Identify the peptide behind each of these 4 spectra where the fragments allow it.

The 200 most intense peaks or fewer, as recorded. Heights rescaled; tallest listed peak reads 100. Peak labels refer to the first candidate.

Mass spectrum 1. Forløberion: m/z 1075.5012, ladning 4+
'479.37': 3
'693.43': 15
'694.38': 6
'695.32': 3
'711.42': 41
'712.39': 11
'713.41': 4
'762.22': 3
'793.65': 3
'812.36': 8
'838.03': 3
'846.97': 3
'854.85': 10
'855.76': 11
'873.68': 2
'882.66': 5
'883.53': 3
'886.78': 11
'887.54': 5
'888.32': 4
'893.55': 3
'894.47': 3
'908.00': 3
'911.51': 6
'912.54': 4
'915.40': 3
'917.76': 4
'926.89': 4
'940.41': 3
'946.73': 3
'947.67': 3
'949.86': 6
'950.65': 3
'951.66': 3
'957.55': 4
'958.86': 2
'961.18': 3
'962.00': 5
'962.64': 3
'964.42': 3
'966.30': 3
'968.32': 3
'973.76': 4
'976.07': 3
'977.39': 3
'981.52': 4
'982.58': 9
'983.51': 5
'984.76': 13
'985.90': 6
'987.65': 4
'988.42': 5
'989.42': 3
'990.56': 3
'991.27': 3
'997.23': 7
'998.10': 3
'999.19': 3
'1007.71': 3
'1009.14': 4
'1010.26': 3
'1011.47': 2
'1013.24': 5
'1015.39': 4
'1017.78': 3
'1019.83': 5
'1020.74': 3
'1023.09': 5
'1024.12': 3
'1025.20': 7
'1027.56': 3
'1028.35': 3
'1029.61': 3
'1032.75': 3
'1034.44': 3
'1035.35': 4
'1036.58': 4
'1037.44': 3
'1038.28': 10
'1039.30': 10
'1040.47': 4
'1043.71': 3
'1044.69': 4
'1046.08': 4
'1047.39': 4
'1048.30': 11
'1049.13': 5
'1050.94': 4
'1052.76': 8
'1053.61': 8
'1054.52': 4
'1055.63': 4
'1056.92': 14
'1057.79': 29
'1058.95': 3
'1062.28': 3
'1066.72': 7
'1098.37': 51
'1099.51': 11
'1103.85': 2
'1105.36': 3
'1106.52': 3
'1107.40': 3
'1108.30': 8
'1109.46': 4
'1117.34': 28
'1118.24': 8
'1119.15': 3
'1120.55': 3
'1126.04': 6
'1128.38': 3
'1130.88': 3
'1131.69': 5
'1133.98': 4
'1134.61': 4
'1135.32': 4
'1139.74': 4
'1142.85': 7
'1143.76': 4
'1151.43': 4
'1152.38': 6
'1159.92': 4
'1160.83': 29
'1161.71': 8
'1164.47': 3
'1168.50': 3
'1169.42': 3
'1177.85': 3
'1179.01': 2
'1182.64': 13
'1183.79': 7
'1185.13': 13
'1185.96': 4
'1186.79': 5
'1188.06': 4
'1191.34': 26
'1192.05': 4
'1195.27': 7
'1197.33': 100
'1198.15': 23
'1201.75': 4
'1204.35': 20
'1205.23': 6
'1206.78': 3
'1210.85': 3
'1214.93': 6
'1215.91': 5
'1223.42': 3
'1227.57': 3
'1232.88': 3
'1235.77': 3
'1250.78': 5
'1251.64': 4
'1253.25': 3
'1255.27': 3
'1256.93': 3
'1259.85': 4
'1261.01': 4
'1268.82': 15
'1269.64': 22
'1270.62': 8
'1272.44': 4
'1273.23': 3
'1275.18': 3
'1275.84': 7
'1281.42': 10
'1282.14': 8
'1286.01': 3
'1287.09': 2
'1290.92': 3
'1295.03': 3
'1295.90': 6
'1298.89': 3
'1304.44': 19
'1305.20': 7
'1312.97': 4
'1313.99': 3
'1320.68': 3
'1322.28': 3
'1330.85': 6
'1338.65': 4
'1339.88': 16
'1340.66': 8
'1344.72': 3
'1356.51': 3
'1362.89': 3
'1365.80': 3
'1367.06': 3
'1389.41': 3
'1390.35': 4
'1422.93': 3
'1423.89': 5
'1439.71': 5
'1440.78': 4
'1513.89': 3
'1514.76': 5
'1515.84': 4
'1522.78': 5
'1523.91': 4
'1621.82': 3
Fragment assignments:
1052.76 → y9
1038.28 → y17^2+
1117.34 → y19^2+
1160.83 → y20^2+
1204.35 → y21^2+
1304.44 → y23^2+
1339.88 → y24^2+
1197.33 → y33^3+
1281.42 → y36^3+
711.42 → b7
1621.82 → b16
693.43 → b7-18
1268.82 → y22^2+ or y11
712.39 → b7 isotope
Top candidate: MTPQPGVPPEEC[+57.0215]GAAVAAESSTGTW[+31.9898]TTVWTDGLTSLDRYK
ID confidence: 20%
Other possibilities: MTPQPGVPPEEC[+57.0215]GAAVAAESSTGTWTTVW[+31.9898]TDGLTSLDRYK, probability 15%
Same sequence; the site is what is uncertain.
Observed mass: 4297.976 Da

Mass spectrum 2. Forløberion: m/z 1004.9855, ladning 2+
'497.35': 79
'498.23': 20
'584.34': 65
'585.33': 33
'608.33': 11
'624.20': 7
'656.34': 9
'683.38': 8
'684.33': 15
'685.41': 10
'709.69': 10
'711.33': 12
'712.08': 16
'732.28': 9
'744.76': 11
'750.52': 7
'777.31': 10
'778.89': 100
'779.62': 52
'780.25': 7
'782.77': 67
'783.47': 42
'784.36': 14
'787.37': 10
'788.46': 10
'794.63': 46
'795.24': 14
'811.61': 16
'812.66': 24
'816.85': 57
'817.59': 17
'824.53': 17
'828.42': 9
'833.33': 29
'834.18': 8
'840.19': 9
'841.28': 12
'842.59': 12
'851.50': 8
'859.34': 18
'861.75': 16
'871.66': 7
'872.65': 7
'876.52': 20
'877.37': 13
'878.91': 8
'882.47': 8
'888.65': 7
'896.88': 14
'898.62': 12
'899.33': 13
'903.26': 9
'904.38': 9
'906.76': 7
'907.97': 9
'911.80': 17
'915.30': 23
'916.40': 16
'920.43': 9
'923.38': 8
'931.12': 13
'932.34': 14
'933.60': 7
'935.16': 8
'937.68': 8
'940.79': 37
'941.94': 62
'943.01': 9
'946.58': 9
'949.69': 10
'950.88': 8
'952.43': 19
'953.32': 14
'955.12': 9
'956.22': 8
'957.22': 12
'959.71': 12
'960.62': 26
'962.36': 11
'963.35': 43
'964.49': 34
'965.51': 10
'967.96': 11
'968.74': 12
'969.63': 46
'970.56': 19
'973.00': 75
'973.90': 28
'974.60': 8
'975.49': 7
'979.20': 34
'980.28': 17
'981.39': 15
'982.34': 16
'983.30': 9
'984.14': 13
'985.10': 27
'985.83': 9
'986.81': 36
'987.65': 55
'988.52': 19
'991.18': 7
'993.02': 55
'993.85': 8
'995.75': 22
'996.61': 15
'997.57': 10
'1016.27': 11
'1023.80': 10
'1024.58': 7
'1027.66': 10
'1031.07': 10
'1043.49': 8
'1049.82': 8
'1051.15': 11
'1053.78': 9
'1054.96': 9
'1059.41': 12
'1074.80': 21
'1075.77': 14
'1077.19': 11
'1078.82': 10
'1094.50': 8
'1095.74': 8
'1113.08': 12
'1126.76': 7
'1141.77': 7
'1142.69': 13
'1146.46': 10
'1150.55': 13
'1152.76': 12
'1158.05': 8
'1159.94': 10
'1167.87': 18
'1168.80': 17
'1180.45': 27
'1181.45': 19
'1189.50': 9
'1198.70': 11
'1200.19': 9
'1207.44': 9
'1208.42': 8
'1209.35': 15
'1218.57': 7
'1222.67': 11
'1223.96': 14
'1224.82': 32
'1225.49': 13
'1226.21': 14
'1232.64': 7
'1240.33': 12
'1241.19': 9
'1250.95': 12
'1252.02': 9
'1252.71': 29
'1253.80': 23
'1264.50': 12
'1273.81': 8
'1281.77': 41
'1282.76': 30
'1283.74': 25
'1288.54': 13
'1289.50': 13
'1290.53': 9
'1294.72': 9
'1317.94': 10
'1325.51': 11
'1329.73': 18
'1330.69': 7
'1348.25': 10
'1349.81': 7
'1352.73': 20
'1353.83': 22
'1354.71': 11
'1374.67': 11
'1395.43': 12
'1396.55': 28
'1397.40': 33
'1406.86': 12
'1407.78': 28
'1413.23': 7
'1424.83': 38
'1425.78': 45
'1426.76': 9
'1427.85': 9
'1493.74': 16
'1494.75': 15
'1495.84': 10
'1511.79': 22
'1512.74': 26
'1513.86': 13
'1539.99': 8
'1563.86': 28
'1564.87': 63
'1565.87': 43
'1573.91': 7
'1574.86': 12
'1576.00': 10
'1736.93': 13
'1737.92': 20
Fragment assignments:
497.35 → y5
584.34 → y6
683.38 → y7
811.61 → y8
882.47 → y9
1053.78 → y12
1224.82 → y15
1281.77 → y16
1352.73 → y17
1563.86 → y19
782.77 → y19^2+
940.79 → y23^2+
656.34 → b8
898.62 → b12
1126.76 → b16
1424.83 → b19
1511.79 → b20
1736.93 → b23
824.53 → b11-17
937.68 → b13-18
1493.74 → b20-18
995.75 → precursor-18^2+
498.23 → y5 isotope
585.33 → y6 isotope
1282.76 → y16 isotope
Top candidate: AGGASTPNAGGGGGGGAQVSPGAPR selected as M+1
ID confidence: 98%
Other possibilities: nothing close
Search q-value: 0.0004
Source protein: Uncharacterized protein (CHLRE_06g290250v5, A0A2K3DQ88)
Position in protein: 2527-2551
Protein's organism: Chlamydomonas reinhardtii
Observed mass: 2007.956 Da (M+1 peak)

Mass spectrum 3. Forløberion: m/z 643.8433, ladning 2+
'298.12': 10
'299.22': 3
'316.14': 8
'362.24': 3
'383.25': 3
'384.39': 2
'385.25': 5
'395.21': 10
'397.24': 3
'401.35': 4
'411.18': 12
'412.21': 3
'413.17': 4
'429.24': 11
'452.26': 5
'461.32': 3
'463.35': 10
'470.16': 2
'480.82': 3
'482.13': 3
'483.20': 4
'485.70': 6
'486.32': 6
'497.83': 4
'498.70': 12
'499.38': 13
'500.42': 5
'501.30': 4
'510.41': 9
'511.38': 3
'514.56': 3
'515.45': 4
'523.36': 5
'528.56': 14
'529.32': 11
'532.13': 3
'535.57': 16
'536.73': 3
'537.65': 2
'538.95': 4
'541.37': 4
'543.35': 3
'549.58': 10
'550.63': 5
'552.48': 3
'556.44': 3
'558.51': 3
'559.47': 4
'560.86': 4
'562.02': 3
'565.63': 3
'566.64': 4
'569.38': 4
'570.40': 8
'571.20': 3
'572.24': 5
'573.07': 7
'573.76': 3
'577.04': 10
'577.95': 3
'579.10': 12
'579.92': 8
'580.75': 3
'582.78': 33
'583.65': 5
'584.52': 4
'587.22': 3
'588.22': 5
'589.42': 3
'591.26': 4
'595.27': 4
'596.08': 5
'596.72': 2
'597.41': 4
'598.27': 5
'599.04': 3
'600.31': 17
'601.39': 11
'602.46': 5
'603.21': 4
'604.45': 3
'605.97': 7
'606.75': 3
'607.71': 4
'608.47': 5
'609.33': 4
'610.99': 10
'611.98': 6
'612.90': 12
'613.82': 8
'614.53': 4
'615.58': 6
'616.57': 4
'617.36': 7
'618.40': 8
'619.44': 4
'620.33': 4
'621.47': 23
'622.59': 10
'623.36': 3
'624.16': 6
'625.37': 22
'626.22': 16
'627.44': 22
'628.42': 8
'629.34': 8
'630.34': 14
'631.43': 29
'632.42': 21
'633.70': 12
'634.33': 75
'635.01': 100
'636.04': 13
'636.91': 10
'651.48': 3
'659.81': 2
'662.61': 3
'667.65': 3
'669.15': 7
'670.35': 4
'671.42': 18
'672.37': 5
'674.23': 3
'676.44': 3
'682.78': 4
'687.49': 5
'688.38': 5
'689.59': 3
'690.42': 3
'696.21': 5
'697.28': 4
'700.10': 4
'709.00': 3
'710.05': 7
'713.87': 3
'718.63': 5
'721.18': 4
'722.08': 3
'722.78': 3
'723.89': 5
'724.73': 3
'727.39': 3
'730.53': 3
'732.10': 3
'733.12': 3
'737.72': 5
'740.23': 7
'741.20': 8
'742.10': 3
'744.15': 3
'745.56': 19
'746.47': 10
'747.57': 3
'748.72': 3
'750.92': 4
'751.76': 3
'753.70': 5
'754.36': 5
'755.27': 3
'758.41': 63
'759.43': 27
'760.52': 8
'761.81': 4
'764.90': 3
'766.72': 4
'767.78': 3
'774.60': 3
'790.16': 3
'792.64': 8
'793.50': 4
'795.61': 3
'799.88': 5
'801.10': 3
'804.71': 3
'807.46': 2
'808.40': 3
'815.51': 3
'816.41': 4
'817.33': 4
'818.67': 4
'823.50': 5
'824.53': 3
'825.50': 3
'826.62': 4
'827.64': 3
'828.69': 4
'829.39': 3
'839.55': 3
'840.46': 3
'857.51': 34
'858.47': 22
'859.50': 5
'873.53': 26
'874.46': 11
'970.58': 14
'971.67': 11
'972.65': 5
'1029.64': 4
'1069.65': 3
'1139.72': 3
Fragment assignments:
362.24 → y4
463.35 → y5
600.31 → y6
671.42 → y7
758.41 → y8
857.51 → y9
970.58 → y10
1069.65 → y11
535.57 → y11^2+
579.10 → y12^2+
429.24 → b4
823.50 → b8
298.12 → b3-18
411.18 → b4-18
510.41 → b5-18
597.41 → b6-18
634.33 → precursor-18^2+
412.21 → b4-18 isotope
511.38 → b5-18 isotope
672.37 → y7 isotope
759.43 → y8 isotope
824.53 → b8 isotope
858.47 → y9 isotope
971.67 → y10 isotope
Top candidate: ESVLVSAHTSAGK selected as M+1
ID confidence: 99%
Other possibilities: nothing close
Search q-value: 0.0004
Source protein: Uncharacterized protein (CHLRE_06g289950v5, A0A2K3DQ74)
Position in protein: 115-127
Protein's organism: Chlamydomonas reinhardtii
Observed mass: 1285.672 Da (M+1 peak)

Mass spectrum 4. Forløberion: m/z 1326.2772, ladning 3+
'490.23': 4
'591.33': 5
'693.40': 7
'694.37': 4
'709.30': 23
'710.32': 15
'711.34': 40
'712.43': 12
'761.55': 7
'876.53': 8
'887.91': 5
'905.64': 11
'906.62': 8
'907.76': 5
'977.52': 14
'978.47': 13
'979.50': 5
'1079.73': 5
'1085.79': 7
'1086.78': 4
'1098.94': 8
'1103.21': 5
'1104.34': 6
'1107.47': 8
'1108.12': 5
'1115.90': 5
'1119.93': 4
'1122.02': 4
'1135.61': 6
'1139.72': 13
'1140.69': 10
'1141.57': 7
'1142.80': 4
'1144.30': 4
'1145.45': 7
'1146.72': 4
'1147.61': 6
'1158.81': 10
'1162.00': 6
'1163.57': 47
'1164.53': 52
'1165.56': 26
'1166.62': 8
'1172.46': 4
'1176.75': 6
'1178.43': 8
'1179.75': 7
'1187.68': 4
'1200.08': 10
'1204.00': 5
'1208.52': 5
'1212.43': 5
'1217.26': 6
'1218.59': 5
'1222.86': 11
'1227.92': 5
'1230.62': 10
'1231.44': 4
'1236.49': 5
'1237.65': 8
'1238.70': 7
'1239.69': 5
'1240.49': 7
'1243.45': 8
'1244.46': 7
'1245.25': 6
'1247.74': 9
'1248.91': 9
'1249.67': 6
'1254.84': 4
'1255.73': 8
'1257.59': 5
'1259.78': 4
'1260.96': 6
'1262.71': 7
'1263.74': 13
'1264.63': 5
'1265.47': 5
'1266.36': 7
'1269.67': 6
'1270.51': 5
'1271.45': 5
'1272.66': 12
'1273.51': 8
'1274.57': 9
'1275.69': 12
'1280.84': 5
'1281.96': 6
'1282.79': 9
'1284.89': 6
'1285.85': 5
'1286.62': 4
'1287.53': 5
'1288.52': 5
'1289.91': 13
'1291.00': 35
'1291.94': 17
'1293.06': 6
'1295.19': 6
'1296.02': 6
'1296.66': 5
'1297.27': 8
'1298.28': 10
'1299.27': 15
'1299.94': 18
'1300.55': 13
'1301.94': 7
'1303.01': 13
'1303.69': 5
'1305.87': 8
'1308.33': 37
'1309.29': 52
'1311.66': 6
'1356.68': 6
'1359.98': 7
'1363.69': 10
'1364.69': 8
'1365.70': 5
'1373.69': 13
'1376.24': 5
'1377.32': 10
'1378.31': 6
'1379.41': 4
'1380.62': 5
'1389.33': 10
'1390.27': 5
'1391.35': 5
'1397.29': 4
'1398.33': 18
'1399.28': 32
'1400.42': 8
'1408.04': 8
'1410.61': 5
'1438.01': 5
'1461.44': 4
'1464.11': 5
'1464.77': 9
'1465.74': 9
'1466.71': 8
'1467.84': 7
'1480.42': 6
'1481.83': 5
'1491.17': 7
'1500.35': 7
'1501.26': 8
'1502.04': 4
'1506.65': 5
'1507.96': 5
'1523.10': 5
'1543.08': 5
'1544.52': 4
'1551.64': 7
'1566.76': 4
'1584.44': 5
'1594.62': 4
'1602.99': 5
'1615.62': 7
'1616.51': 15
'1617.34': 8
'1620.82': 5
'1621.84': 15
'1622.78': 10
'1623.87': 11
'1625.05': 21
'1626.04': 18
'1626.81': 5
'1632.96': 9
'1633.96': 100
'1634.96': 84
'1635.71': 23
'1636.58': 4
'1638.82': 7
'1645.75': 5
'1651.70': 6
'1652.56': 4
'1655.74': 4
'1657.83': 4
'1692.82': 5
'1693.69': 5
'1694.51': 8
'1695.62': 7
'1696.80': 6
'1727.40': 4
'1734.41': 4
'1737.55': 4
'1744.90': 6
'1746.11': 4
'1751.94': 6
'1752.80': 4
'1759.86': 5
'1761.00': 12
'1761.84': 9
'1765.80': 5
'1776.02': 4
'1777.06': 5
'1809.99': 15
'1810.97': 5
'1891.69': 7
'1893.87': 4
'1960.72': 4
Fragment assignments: none made
Top candidate: unknown
Observed mass: 3975.810 Da

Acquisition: The sample was prepared from Chlamydomonas reinhardtii. Enzymatic digestion was performed using trypsin. Fragments were measured at unit resolution, so match them within 0.5 m/z.